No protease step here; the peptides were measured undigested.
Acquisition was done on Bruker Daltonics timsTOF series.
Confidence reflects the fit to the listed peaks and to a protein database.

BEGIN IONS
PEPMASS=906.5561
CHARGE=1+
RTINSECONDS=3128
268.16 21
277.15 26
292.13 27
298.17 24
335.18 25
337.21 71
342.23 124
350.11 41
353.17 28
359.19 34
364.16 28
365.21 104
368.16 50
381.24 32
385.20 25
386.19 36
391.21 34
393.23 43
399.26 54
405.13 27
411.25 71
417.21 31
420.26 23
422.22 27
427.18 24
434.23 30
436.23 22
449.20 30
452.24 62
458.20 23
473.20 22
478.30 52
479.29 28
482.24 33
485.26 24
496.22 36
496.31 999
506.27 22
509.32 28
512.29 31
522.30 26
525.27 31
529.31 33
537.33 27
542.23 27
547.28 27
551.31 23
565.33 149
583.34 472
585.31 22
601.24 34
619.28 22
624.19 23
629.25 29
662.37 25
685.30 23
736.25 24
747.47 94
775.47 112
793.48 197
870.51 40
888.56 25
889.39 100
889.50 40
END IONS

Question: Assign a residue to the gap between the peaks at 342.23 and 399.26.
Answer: The separation is 57.03, consistent with glycine (G) at residue mass 57.02.

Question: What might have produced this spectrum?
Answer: LPISPGPLL
Probability: 0.99
Runners-up: nothing close

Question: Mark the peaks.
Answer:
y3: 342.23
y4: 399.26
y5: 496.31
y6: 583.34
y8: 793.48
b6: 565.33
b8: 775.47
y4-H2O: 381.24
a6: 537.33
a8: 747.47
p-H2O: 888.56
int(GPL): 268.16
int(PIS): 298.17
int(PGPL): 365.21
int(PISPG): 452.24